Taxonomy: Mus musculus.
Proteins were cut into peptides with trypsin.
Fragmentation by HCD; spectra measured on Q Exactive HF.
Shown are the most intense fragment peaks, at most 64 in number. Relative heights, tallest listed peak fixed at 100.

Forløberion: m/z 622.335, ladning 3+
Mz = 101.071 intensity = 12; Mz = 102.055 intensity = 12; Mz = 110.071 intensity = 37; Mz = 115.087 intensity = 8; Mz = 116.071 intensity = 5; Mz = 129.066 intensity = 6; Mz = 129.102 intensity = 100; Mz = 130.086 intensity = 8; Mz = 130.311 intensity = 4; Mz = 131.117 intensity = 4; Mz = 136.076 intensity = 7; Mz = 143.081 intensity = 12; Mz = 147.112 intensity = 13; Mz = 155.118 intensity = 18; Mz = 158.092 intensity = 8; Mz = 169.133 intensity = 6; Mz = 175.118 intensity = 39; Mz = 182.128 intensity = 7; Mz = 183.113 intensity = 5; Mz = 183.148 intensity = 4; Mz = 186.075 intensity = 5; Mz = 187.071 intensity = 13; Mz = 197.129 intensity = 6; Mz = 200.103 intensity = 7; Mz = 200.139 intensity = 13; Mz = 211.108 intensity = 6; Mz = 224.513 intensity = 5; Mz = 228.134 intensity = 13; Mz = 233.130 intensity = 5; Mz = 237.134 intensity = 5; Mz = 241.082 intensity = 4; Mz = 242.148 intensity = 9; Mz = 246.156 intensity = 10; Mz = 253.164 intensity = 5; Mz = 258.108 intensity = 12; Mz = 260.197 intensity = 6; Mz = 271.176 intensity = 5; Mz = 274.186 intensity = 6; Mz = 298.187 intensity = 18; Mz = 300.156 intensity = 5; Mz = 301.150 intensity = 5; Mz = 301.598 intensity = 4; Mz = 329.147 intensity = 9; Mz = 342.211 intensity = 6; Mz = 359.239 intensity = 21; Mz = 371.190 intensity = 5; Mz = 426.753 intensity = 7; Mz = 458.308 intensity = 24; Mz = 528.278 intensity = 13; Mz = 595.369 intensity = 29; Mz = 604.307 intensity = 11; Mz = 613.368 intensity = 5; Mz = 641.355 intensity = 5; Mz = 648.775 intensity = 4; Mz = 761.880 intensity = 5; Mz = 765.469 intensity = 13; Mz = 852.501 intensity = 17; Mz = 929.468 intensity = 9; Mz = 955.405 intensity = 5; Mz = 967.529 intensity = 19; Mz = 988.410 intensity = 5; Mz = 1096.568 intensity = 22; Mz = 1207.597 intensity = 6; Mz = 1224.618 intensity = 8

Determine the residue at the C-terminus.
Arginine [R].

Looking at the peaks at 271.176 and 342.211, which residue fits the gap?
With a residue mass of 71.037, alanine (A) matches the gap of 71.035.

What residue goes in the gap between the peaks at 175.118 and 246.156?
gap=71.038; residue=alanine (A); residue mass=71.037

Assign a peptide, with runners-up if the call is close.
{"KAAAGELQEDSGLHVLAR": "99%"}

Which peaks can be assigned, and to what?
[(175.118, "y1"), (110.071, "immonium H"), (595.369, "y5"), (458.308, "y4"), (1096.568, "y10"), (359.239, "y3"), (967.529, "y9"), (298.187, "y5++"), (852.501, "y8"), (528.278, "b6"), (200.139, "b2"), (187.071, "GE internal"), (765.469, "y7"), (102.055, "immonium E"), (258.108, "QE internal"), (101.071, "immonium Q"), (143.081, "AA internal"), (604.307, "y11-NH3++"), (246.156, "y2"), (329.147, "AAGE internal"), (242.148, "LQ internal"), (115.087, "AA-CO internal"), (158.092, "y1-NH3"), (1224.618, "y11"), (182.128, "b2-H2O"), (426.753, "y8++"), (200.103, "AAG internal"), (1207.597, "y11-NH3"), (342.211, "b4"), (129.066, "AG internal"), (300.156, "GEL internal"), (371.190, "ELQ internal"), (183.113, "b2-NH3"), (613.368, "a7"), (641.355, "b7"), (237.134, "HV internal"), (271.176, "b3"), (253.164, "b3-H2O")]

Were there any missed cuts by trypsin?
Missed sites: 1, after K1.

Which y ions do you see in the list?
y1, y2, y3, y4, y5, y7, y8, y9, y10 and y11.

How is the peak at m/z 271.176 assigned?
m/z 271.176 = b3; the first 3 residues (KAA), charge 1+.

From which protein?
EF hand domain containing 2 (Efhd2, Q8C845), residues 159 to 176.